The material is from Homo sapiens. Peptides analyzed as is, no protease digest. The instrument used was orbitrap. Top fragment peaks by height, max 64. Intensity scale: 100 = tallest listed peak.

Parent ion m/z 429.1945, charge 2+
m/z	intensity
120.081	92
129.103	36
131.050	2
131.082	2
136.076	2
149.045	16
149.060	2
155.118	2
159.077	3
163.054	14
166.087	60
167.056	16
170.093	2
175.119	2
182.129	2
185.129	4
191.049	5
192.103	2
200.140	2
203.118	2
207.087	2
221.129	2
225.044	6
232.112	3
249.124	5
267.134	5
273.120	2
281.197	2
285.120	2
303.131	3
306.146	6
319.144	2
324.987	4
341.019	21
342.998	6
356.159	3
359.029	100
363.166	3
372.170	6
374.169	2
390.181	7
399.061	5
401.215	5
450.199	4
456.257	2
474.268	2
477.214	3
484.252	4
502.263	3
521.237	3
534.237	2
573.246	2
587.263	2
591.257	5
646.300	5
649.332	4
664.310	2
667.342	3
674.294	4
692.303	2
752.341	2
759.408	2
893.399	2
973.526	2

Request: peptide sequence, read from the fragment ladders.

Neutral precursor mass: 856.374 Da, from m/z 429.1945 at charge 2+.

y series, C-terminal end first, starting from the mass of water plus a proton (19.018):
y1 166.087: +147.069 = F
y2 267.134: +101.047 = T
y 667.342: +400.208 = residues left unassigned
What is left from the last y ion to MH+: 190.04 = possibly C + S

b fragments, read from the N-terminus, starting with one proton (1.007):
b2 191.049: +190.042 = possibly C + S
b3 319.144: +128.095 = K
b4 390.181: +71.037 = A
b5 477.214: +87.033 = S
b6 534.237: +57.023 = G
b7 591.257: +57.020 = G
b8 692.303: +101.046 = T
Going from the last b ion to the whole peptide (MH+ minus water): 147.07 = F

Sequence with mass gaps: [gap 190.042]KASGGTF.

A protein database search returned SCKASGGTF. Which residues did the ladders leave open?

SC weighs 190.041, for the gap of 190.042.
Peptide mass: 856.375 Da (calculated).

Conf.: very high
Fragment ions:
mz,ion
120.081,imm F
131.082,int. AS-CO
159.077,int. AS
163.054,a2+
166.087,y1+
191.049,b2+
200.140,int. KA
232.112,int. CK
249.124,y2-H2O+
267.134,y2+
273.120,int. ASGG
303.131,int. SGGT
306.146,y3-H2O+
319.144,b3+
363.166,y4-H2O+
372.170,b4-H2O+
390.181,b4+
450.199,y5-H2O+
477.214,b5+
521.237,y6-H2O+
534.237,b6+
573.246,b7-H2O+
591.257,b7+
649.332,y7-H2O+
664.310,a8+
667.342,y7+
674.294,b8-H2O+
692.303,b8+
752.341,y8-H2O+